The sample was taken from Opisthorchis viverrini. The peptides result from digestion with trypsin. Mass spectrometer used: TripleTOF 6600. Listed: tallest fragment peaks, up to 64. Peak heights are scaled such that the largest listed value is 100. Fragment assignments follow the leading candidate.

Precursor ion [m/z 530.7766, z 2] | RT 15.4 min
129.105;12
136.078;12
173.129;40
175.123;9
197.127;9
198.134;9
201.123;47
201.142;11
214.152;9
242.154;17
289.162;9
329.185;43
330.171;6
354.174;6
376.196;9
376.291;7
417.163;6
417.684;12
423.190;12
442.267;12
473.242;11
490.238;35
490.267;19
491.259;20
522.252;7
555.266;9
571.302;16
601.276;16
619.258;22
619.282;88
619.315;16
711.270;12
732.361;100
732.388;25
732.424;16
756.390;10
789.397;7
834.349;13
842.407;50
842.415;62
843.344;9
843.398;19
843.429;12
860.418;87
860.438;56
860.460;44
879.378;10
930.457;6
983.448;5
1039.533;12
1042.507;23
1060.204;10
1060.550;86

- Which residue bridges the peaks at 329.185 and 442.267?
  Measured gap 113.082 versus residue mass 113.084: a match to leucine or isoleucine (L/I).

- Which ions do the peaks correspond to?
  173.129 → a2
201.123 → b2
289.162 → y2
329.185 → b3
376.196 → y3
442.267 → b4
490.238 → y4
522.252 → p-NH3²⁺
571.302 → b5
601.276 → y5-H2O
619.282 → y5
732.361 → y6
842.415 → y7-H2O
843.398 → y7-NH3
860.418 → y7

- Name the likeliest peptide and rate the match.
  SLQLENSNR 90%

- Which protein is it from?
  Uncharacterized protein (T265_08387, A0A074Z9K8), residues 318 to 326 (shared; other genes: 1).

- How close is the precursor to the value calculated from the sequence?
  +7.3 ppm, based on a calculated m/z of 530.7727.

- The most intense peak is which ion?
  The m/z 732.361 peak is y6, meaning the last 6 residues (LENSNR), charge 1+.